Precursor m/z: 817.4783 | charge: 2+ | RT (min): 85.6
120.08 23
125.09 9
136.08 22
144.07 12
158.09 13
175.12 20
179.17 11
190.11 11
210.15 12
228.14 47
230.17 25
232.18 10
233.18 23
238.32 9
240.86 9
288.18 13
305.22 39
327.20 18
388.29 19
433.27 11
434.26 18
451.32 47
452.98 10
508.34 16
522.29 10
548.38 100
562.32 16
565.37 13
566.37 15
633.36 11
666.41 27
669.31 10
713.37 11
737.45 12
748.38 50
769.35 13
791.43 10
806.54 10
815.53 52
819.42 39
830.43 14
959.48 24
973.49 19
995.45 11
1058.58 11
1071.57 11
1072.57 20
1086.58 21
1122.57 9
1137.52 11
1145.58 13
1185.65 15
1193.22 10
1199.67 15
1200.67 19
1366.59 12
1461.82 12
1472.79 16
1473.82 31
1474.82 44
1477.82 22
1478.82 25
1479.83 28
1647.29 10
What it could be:
#1 [+304.2071]-QEADAPGLPK[+304.2071] - confident
Theoretical neutral mass: 1632.9332 Da
Explained intensity: 34%
Species: Mus musculus
Neutral mass: 1632.942 Da
Annotation:
120.08 23 n/a
125.09 9 n/a
136.08 22 n/a
144.07 12 n/a
158.09 13 n/a
175.12 20 n/a
179.17 11 n/a
190.11 11 n/a
210.15 12 n/a
228.14 47 n/a
230.17 25 n/a
232.18 10 n/a
233.18 23 n/a
238.32 9 n/a
240.86 9 n/a
288.18 13 n/a
305.22 39 tag ion
327.20 18 n/a
388.29 19 n/a
433.27 11 b1
434.26 18 n/a
451.32 47 y1
452.98 10 n/a
508.34 16 n/a
522.29 10 n/a
548.38 100 y2
562.32 16 b2
565.37 13 n/a
566.37 15 n/a
633.36 11 b3
666.41 27 n/a
669.31 10 n/a
713.37 11 n/a
737.45 12 n/a
748.38 50 b4
769.35 13 n/a
791.43 10 a5
806.54 10 n/a
815.53 52 y5
819.42 39 b5
830.43 14 n/a
959.48 24 n/a
973.49 19 b7
995.45 11 n/a
1058.58 11 a8
1071.57 11 n/a
1072.57 20 n/a
1086.58 21 b8
1122.57 9 n/a
1137.52 11 n/a
1145.58 13 n/a
1185.65 15 n/a
1193.22 10 n/a
1199.67 15 n/a
1200.67 19 n/a
1366.59 12 n/a
1461.82 12 n/a
1472.79 16 n/a
1473.82 31 n/a
1474.82 44 n/a
1477.82 22 n/a
1478.82 25 n/a
1479.83 28 n/a
1647.29 10 n/a

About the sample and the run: The sample analysed here came from Mus musculus. Sample conditions: run type: fraction series; material: hippocampus; fraction: 34. Proteins were proteolysed with trypsin. Spectra from Orbitrap Exploris 480, fragmentation method HCD.